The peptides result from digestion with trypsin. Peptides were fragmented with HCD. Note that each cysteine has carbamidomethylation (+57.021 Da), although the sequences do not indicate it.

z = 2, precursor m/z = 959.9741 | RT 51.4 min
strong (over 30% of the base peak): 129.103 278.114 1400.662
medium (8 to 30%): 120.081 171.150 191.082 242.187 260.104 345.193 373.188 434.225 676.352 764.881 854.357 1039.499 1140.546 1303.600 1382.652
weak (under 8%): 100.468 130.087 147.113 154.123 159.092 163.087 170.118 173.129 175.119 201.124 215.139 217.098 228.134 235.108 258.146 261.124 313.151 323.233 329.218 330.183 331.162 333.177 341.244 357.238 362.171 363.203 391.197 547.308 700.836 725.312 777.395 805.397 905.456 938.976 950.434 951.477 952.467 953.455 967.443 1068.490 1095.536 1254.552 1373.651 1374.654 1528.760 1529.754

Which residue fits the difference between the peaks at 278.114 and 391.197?
The difference is 113.083, which corresponds to leucine or isoleucine (L/I), residue mass 113.084.

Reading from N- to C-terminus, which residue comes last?
The residue is lysine (K).

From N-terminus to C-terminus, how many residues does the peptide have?
16 residues.

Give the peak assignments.
147.113 y1 | 333.177 y3 | 434.225 y4 | 547.308 y5 | 676.352 y6 | 805.397 y7 | 952.467 y8 | 1039.499 y9 | 1140.546 y10 | 1303.600 y11 | 1400.662 y12 | 700.836 y12^2 | 1528.760 y13 | 764.881 y13^2 | 191.082 b1 | 278.114 b2 | 391.197 b3 | 129.103 y1-H2O | 130.087 y1-NH3 | 258.146 y2-H2O | 1382.652 y12-H2O | 260.104 b2-H2O | 373.188 b3-H2O | 163.087 a1 | 363.203 a3 | 173.129 int SL-CO | 201.124 int SL | 215.139 int LT | 217.098 int SF-H2O | 235.108 int SF | 242.187 int LK | 261.124 int PY | 329.218 int SLK | 362.171 int PYT | 725.312 int PYTSFE | 120.081 imm. F

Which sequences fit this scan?
(carb)-FSLKPYTSFEELTGEK (confidence 0.90)

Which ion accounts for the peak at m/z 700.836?
What appears at m/z 700.836 is y12^2, namely the last 12 residues (PYTSFEELTGEK), charge 2+.

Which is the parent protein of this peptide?
Prostaglandin G/H synthase 2 (Ptgs2, Q05769), residues 456 to 471.

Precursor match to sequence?
m/z (calc) = 959.9753; error = -1.2 ppm.

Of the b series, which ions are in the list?
b1, b2 and b3.